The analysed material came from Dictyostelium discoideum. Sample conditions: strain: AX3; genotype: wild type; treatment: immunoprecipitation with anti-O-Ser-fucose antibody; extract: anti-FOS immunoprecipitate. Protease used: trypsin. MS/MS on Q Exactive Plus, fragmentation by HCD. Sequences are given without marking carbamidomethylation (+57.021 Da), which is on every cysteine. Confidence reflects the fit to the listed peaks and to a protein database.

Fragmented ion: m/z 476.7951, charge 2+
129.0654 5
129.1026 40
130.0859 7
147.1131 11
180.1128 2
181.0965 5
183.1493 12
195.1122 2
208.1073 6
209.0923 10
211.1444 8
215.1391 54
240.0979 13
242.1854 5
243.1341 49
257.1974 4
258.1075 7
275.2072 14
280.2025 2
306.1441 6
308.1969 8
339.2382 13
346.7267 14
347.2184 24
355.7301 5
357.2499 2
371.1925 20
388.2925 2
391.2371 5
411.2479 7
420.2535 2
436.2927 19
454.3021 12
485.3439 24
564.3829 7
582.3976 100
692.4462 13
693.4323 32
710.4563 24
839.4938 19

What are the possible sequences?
{"IEQPPLKK": "99%"}

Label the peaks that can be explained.
y1 (147.11), y2 (275.21), y3 (388.29), y4 (485.34), y5 (582.40), y6 (710.46), y6 2+ (355.73), y7 (839.49), y7 2+ (420.25), b2 (243.13), b3 (371.19), y1-H2O (129.10), y1-NH3 (130.09), y2-H2O (257.20), y6-NH3 (693.43), y6-NH3 2+ (347.22), y7-H2O 2+ (411.25), a2 (215.14), PL-CO internal (183.15), PP internal (195.11), PL internal (211.14), EQ-H2O internal (240.10), LK internal (242.19), EQ internal (258.11), PPL internal (308.20), PLK internal (339.24), PPLK internal (436.29)

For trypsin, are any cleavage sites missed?
No cut occurred after K7, so the count is 1.

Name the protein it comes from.
Nuclear pore complex protein DDB_G0274915 (DDB_G0274915, Q555D2), residues 354 to 361.

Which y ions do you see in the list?
y1, y2, y3, y4, y5, y6 and y7.

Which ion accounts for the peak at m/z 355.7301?
m/z 355.7301 corresponds to y6 2+, i.e. the last 6 residues (QPPLKK), charge 2+.